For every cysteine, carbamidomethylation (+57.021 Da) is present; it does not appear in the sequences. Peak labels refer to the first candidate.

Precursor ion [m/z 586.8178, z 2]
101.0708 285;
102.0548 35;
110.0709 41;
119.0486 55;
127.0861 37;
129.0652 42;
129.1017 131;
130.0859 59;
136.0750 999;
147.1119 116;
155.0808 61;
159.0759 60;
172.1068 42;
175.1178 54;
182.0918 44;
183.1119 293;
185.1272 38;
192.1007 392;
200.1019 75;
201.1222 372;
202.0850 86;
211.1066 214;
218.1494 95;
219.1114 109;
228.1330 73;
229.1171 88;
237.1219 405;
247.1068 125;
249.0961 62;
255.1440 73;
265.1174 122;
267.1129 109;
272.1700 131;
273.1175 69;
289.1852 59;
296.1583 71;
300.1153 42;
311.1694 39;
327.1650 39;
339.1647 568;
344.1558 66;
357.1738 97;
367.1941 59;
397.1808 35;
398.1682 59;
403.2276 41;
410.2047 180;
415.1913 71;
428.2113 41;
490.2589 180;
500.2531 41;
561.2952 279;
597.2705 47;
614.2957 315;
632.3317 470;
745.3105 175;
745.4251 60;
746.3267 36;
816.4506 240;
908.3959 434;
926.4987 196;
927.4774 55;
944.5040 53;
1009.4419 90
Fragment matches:
147.1119 y1 +K
218.1494 y2 +A
289.1852 y3 +A
403.2276 y4 +N
490.2589 y5 +S
561.2952 y6 +A
632.3317 y7 +A
816.4506 y9 +AL
944.5040 y10 +Q
229.1171 b2 +EV
357.1738 b3 +Q
428.2113 b4 +A
129.1017 y1-18
130.0859 y1-17
926.4987 y10-18
927.4774 y10-17
211.1066 b2-18
339.1647 b3-18
410.2047 b4-18
102.0548 a1
201.1222 a2
273.1175 internal-ASN
344.1558 internal-AASN
101.0708 imm(Q)
Top candidate: EVQALAASNAAK
Assignment confidence: 99%
Formula: C49H85N15O18 | Theoretical neutral mass: 1171.6197 Da | Error: +1.1 ppm | Explained intensity: 44% | Backbone bonds with an ion: 10 of 11 | Observed mass: 1171.621 Da | Order taken from the database: E1-V2

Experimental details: The protease used was trypsin. Measured on Q Exactive. Where isotope peaks gave a fragment's charge, it was converted to its singly charged m/z.